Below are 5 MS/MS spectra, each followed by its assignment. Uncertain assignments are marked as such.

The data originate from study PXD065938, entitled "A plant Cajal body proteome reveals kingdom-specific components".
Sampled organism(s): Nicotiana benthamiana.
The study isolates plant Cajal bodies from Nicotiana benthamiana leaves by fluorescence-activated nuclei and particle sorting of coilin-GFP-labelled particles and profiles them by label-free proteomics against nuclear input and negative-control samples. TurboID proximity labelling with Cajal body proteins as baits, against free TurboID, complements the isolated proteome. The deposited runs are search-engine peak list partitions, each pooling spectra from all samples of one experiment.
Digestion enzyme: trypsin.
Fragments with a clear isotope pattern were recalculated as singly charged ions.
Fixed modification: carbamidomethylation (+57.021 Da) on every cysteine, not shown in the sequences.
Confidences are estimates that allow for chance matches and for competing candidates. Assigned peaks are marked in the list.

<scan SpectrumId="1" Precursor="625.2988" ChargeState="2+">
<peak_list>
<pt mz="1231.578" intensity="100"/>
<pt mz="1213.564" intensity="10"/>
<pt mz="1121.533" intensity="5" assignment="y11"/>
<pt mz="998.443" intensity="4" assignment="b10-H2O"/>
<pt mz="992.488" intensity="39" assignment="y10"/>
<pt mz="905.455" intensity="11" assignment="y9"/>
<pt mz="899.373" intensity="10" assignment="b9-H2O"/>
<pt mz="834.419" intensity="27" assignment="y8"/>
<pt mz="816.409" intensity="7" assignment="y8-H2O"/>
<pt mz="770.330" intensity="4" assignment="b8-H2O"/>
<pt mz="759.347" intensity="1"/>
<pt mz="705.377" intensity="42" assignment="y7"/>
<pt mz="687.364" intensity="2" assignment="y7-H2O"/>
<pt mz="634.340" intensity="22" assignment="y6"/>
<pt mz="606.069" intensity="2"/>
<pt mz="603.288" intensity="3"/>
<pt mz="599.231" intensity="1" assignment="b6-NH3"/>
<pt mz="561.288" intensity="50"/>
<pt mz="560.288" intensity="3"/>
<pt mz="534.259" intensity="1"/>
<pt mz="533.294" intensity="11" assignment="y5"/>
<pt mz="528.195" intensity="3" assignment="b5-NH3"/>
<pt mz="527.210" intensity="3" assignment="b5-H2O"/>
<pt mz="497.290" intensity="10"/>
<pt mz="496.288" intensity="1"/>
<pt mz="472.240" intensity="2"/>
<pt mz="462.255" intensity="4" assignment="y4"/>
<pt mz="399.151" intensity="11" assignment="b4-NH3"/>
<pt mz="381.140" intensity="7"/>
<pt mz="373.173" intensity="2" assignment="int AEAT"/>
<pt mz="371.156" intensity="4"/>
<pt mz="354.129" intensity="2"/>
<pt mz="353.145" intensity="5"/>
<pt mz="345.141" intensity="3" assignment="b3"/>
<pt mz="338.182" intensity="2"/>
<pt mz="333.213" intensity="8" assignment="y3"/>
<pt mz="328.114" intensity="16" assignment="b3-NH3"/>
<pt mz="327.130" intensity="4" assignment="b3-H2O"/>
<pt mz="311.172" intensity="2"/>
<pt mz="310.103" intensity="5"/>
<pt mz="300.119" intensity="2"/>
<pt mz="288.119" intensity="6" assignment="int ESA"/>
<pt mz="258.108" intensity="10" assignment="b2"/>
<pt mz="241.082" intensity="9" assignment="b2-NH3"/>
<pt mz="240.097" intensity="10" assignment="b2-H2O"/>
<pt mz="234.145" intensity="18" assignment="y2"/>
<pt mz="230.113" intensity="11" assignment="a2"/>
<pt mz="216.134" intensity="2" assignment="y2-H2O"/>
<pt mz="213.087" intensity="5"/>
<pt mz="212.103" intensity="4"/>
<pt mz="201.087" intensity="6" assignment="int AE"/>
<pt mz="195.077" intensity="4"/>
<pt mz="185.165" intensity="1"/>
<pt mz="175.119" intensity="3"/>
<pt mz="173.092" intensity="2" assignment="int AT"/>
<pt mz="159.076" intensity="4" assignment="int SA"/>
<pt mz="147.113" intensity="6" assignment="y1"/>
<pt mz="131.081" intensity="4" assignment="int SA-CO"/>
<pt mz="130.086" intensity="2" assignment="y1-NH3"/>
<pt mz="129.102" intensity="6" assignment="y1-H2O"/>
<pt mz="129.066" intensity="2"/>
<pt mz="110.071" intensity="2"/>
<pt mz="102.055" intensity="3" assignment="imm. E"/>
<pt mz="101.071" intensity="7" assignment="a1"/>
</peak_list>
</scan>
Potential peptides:
  QESAEATAEVSK 0.75

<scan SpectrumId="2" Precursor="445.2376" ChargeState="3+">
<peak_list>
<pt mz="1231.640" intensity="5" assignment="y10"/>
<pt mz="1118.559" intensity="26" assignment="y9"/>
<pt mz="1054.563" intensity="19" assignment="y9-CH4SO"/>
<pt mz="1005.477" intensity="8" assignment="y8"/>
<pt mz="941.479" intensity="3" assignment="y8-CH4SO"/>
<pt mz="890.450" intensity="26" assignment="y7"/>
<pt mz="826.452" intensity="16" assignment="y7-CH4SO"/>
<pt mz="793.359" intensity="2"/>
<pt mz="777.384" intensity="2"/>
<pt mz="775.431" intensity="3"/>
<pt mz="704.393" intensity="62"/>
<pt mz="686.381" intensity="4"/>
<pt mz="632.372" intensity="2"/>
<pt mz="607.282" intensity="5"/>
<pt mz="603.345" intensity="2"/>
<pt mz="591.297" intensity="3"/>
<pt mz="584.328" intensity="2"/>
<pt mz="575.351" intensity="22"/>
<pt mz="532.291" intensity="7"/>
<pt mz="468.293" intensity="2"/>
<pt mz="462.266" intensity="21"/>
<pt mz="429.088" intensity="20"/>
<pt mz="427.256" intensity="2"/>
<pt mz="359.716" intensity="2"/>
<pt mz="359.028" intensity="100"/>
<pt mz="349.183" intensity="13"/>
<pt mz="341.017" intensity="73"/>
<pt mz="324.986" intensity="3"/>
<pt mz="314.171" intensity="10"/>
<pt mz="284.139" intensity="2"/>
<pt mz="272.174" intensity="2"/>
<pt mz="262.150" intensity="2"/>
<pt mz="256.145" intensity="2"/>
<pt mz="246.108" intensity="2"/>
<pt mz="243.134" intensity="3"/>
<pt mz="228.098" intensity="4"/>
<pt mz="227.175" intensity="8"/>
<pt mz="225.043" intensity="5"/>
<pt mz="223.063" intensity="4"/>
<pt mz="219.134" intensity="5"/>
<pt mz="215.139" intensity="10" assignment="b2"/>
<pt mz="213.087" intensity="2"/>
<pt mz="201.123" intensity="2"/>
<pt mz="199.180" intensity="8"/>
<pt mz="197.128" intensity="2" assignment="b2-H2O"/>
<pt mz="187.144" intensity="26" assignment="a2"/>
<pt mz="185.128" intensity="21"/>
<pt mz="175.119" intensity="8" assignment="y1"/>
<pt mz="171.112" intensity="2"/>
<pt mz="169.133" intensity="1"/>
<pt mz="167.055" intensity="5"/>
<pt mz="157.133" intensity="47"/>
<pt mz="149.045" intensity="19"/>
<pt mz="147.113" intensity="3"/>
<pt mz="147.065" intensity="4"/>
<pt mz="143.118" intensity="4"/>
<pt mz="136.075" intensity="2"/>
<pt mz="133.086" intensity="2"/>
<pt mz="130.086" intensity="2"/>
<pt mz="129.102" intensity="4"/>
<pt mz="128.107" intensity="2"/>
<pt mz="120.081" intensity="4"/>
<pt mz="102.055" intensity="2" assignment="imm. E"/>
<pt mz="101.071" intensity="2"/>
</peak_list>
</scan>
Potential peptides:
  TLLDVRPSM[+15.9949]ER isolated at M+1 0.95
PTMs: oxidation on M9
Theoretical neutral mass: 1331.6867 Da
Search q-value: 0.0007
Order taken from the database: V5-E10

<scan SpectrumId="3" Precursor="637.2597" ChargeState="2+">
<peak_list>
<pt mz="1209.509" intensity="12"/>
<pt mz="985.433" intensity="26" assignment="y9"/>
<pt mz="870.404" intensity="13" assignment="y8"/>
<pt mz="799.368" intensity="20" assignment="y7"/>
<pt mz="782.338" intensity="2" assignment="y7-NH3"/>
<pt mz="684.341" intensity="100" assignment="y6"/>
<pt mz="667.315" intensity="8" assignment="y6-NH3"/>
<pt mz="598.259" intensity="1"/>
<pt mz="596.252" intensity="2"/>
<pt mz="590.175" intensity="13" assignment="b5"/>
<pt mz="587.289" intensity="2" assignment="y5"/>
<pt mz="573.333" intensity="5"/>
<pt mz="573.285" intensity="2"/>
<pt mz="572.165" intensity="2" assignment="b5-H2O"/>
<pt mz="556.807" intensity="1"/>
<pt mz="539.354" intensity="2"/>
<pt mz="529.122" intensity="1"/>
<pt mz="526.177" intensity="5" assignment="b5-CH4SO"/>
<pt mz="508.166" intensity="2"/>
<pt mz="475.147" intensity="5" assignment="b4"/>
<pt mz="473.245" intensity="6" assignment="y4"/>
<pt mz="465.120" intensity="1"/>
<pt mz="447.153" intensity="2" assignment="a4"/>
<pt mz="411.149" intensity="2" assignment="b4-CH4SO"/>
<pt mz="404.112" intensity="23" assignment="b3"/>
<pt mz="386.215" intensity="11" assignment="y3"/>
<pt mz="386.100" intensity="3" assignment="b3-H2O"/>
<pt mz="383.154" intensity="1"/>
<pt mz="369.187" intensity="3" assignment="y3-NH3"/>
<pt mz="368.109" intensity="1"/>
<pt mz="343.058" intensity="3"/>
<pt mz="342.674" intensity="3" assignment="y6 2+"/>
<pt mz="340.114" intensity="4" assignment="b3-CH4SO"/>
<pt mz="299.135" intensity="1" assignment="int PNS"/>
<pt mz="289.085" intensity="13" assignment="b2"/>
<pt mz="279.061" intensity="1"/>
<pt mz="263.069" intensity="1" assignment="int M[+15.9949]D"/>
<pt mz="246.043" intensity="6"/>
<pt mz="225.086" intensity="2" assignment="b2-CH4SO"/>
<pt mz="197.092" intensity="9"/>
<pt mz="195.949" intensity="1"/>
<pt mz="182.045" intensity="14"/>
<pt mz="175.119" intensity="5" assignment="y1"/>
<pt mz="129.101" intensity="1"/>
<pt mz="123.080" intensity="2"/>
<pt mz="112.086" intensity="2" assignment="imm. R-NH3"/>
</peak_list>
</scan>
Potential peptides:
  [+26.0157]-DM[+15.9949]DADPNSPNR 0.85
PTMs: an acetaldehyde adduct on the N-terminus and oxidation on M2
Theoretical neutral mass: 1272.5041 Da
Mass error: +0.6 ppm
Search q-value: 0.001
Order taken from the database: D1-M2, P9-N10

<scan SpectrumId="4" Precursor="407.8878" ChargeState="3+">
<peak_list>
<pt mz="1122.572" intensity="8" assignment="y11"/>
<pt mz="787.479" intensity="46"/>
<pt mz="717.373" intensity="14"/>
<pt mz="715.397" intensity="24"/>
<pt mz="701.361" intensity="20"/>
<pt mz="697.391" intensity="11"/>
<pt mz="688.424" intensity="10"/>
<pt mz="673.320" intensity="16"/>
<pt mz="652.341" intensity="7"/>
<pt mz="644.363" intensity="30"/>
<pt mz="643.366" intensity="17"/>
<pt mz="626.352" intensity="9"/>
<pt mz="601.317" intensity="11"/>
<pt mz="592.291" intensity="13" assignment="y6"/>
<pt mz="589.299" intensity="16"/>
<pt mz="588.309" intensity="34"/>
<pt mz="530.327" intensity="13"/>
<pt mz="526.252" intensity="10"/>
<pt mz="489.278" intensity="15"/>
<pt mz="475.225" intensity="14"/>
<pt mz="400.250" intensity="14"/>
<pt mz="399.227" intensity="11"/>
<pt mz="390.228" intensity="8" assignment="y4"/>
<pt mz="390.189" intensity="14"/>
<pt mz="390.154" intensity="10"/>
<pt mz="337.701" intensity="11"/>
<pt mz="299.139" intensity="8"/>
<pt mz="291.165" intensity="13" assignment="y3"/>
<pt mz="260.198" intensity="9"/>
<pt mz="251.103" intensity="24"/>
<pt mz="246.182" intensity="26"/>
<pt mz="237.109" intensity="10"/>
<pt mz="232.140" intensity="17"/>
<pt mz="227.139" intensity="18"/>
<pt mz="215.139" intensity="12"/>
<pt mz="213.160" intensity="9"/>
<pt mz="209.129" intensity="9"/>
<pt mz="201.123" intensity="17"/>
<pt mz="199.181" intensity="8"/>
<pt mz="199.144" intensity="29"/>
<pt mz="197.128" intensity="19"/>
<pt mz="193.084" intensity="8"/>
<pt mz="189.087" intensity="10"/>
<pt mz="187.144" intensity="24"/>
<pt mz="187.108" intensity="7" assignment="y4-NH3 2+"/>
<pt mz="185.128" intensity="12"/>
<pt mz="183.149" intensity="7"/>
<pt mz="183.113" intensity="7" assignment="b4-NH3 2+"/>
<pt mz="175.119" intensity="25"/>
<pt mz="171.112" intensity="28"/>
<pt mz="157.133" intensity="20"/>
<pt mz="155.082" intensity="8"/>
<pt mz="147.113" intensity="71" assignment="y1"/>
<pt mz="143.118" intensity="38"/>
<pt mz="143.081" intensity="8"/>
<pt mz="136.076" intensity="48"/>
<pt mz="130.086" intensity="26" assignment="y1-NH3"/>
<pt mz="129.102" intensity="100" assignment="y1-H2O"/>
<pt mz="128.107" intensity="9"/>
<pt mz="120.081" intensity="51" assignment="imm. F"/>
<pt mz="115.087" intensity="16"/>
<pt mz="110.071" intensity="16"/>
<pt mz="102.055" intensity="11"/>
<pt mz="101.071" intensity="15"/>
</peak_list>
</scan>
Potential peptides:
  VKPGTFDSVGSK 0.80

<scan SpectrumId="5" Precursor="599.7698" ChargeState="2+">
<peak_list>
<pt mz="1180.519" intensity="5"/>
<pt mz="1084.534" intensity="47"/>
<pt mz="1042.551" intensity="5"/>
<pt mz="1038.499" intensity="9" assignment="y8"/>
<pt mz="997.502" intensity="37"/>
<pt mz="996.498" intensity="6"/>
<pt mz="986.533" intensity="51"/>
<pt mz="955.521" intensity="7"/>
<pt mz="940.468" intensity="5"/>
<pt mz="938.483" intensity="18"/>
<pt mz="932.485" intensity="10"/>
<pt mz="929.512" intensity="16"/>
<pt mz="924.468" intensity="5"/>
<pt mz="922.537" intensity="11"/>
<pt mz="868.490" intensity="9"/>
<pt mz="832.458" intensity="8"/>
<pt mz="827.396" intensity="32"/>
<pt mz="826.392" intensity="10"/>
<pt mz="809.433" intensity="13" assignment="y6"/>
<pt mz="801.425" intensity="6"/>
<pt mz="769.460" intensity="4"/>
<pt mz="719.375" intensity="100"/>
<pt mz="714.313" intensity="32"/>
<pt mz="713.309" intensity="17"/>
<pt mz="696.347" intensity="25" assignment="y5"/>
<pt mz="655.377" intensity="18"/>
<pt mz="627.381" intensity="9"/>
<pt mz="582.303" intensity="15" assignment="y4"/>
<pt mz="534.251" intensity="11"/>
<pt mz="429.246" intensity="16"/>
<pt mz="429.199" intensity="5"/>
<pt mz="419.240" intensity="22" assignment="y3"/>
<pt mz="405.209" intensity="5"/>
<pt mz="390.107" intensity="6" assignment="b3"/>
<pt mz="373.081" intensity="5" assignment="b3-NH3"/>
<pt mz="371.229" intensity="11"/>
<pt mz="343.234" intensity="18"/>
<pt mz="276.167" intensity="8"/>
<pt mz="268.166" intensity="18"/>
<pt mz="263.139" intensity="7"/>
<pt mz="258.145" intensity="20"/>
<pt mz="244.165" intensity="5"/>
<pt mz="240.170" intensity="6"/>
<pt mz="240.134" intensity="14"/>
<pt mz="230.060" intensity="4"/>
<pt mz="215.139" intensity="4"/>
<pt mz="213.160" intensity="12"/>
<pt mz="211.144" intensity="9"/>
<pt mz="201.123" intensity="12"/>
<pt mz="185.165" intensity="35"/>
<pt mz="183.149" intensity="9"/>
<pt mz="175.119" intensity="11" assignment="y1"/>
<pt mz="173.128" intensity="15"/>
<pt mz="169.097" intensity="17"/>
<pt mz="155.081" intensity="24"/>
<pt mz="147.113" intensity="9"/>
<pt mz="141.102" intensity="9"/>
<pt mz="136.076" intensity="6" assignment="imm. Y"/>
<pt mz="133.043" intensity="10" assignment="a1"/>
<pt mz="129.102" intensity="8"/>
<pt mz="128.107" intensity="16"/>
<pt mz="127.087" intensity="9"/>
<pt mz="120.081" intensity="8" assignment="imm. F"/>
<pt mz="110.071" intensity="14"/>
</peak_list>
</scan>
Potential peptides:
  CN[+0.9840]NINYPFR 0.50
  CNN[+0.9840]INYPFR 0.40